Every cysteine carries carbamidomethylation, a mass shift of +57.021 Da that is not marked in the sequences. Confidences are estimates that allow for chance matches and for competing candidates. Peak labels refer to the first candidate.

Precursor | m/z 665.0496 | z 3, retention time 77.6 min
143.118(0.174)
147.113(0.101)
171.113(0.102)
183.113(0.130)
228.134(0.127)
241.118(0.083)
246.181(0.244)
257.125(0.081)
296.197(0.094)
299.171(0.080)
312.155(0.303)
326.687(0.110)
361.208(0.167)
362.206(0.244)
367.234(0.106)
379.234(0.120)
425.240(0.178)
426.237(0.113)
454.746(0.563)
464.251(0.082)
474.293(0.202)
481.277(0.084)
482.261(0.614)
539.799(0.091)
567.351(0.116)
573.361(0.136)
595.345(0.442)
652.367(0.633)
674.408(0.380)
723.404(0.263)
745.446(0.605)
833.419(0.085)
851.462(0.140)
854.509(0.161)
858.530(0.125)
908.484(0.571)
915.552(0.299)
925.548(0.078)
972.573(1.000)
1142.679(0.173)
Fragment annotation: no assignments
Candidate sequences: no peptide assigned
Measured neutral mass: 1992.127 Da

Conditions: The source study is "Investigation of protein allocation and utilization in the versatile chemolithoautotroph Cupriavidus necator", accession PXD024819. Organism(s): Cupriavidus necator H16. The sample: strain: H16 (DSM 428); genome: GCA_000009285.2; material: whole cells; setting: chemostat steady state; medium: minimal medium, ammonium limitation (fructose carbon source); dilution rate: 0.20 per hour. Digested with trypsin. Fragmentation: HCD; instrument: Q Exactive HF.